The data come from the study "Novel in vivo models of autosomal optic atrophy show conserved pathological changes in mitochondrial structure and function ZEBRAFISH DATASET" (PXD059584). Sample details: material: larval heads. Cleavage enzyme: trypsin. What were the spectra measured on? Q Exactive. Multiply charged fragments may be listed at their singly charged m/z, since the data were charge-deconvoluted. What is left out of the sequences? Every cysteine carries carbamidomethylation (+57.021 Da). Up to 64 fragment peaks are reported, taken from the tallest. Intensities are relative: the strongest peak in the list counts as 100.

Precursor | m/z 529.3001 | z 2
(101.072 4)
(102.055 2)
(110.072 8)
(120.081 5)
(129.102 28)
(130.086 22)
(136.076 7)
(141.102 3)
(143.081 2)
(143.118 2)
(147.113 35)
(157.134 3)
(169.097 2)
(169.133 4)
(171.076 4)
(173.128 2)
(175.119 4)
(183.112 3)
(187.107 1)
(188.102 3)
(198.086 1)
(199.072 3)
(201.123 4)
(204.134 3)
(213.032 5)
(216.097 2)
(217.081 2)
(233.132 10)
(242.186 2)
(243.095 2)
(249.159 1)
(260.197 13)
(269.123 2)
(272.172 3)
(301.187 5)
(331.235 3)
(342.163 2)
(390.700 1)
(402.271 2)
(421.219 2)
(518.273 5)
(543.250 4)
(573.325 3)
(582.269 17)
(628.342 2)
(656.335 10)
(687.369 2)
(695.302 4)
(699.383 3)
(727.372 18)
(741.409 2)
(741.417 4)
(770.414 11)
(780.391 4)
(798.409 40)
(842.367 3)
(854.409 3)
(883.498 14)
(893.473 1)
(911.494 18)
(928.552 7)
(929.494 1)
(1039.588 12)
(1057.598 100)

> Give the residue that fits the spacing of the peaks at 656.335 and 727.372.
The residue matching the gap of 71.037 is alanine (A), residue mass 71.037.

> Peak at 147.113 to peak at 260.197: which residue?
Taking the difference yields 113.084, in agreement with leucine or isoleucine (L/I), residue mass 113.084.

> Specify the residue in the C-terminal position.
It is lysine (K).

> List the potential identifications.
EREQLAALK, probability 0.90

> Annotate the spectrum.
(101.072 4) immonium Q
(102.055 2) a(1)
(110.072 8) ?
(120.081 5) ?
(129.102 28) y(1)-18
(130.086 22) y(1)-17
(136.076 7) ?
(141.102 3) ?
(143.081 2) ?
(143.118 2) ?
(147.113 35) y(1)
(157.134 3) ?
(169.097 2) ?
(169.133 4) ?
(171.076 4) ?
(173.128 2) ?
(175.119 4) ?
(183.112 3) ?
(187.107 1) ?
(188.102 3) ?
(198.086 1) ?
(199.072 3) ?
(201.123 4) ?
(204.134 3) ?
(213.032 5) ?
(216.097 2) ?
(217.081 2) ?
(233.132 10) ?
(242.186 2) y(2)-18
(243.095 2) ?
(249.159 1) ?
(260.197 13) y(2)
(269.123 2) b(2)-17
(272.172 3) ?
(301.187 5) ?
(331.235 3) y(3)
(342.163 2) ?
(390.700 1) b(7)-18(2+)
(402.271 2) y(4)
(421.219 2) ?
(518.273 5) ?
(543.250 4) b(4)
(573.325 3) ?
(582.269 17) ?
(628.342 2) a(5)
(656.335 10) b(5)
(687.369 2) ?
(695.302 4) ?
(699.383 3) a(6)
(727.372 18) b(6)
(741.409 2) ?
(741.417 4) ?
(770.414 11) a(7)
(780.391 4) b(7)-18
(798.409 40) b(7)
(842.367 3) ?
(854.409 3) ?
(883.498 14) a(8)
(893.473 1) ?
(911.494 18) b(8)
(928.552 7) y(8)
(929.494 1) ?
(1039.588 12) ?
(1057.598 100) prec

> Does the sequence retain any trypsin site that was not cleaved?
1, after R2.

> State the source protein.
ATPase inhibitor A, mitochondrial (atp5if1a, A3KNL5), residues 62 to 70.

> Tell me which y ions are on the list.
y1, y2, y3, y4 and y8.